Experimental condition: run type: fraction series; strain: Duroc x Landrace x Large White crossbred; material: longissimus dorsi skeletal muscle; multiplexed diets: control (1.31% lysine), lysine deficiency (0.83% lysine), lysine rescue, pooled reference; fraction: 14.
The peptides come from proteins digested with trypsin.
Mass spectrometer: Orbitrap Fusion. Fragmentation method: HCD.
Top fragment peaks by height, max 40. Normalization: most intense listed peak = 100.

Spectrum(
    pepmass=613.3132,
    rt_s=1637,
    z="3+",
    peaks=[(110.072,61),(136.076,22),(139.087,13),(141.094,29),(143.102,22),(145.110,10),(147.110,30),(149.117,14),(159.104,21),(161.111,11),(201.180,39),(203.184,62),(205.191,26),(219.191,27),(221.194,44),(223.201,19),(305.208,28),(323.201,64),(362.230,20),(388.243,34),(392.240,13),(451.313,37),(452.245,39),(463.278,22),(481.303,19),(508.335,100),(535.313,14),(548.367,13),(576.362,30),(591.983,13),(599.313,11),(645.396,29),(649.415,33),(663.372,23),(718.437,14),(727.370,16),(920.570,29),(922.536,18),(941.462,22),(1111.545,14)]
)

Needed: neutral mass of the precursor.
By the relation M = (m/z − 1.00728) × 3, M is 1836.918 Da.

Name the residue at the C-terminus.
That is lysine (K).

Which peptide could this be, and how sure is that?
[iTRAQ8plex]-M[Oxidation]FQYDSTHGK[iTRAQ8plex] (prob. 99%)

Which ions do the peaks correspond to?
110.072: imm. H | 136.076: imm. Y | 305.208: whole tag | 323.201: y3(2+) | 451.313: y1 | 452.245: b1 | 508.335: y2 | 535.313: b2-64 | 591.983: precursor-64(3+) | 599.313: b2 | 645.396: y3 | 663.372: b3-64 | 727.370: b3 | 941.462: b5-64

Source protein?
Glyceraldehyde-3-phosphate dehydrogenase (GAPDH, P00355), residues 44 to 53 (shared; other genes: 2).

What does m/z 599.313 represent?
m/z 599.313 is labelled b2, which refers to the first 2 residues (MF), charge 1+.